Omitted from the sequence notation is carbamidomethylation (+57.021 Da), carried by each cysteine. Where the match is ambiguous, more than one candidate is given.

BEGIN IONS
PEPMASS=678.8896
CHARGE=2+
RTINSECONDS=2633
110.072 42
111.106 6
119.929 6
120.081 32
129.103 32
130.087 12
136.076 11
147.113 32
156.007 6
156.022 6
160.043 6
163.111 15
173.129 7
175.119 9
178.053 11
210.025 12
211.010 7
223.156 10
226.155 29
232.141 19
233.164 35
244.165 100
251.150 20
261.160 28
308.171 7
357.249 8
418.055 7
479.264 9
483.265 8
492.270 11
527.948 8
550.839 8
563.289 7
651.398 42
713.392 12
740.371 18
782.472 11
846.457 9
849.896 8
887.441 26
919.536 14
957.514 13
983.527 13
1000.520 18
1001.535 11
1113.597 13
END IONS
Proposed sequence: FLIHTM[Oxidation]QLLPK (confident)
PTMs: oxidation on M6
Molecular formula: C64H105N15O15S
Theoretical neutral mass: 1355.7635 Da
Share of listed intensity explained: 64%
Bond coverage: 6 of 10
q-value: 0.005
Residues whose order the peaks leave open: F1-L2, H4-Q7
Peak assignments: {"147.113": "y1", "244.165": "y2", "357.249": "y3", "983.527": "y8", "492.270": "y8++", "261.160": "b2", "887.441": "b7", "1000.520": "b8", "1113.597": "b9", "129.103": "y1-H2O", "130.087": "y1-NH3", "226.155": "y2-H2O", "782.472": "y7-CH4SO", "919.536": "y8-CH4SO", "483.265": "y8-H2O++", "233.164": "a2", "223.156": "IH-CO internal", "251.150": "IH internal", "110.072": "immonium H", "120.081": "immonium F"}

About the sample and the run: Digest: trypsin. Spectra were recorded on Q Exactive using HCD fragmentation.